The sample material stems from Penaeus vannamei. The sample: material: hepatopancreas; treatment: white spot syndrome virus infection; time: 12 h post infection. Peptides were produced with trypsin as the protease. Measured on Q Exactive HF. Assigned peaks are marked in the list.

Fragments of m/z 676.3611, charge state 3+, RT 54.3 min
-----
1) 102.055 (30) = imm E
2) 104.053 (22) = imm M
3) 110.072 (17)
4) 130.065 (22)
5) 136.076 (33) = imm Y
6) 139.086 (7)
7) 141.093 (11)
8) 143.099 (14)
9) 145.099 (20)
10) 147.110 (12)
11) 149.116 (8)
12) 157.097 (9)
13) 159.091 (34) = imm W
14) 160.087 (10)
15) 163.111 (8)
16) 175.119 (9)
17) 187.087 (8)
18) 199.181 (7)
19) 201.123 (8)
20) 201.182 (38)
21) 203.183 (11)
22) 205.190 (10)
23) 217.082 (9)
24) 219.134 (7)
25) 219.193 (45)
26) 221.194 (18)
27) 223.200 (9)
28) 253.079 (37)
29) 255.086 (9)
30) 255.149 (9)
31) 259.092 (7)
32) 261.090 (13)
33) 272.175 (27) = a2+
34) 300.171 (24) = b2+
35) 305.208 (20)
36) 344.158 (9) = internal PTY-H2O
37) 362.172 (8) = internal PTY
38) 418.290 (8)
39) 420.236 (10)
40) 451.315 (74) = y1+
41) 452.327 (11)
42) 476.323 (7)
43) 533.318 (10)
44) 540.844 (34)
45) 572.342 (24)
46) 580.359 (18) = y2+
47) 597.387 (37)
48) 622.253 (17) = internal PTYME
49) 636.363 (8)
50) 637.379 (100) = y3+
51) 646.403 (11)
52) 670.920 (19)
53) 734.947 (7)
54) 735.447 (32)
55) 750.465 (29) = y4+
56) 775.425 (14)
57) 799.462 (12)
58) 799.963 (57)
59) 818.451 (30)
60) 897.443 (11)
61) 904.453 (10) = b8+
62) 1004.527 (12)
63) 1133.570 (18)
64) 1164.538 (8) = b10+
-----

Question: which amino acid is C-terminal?
K (lysine).

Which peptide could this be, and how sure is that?
WLVGSPTYMEILGEK(+304.21)
Chance of being right: 99%

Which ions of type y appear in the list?
y1, y2, y3 and y4.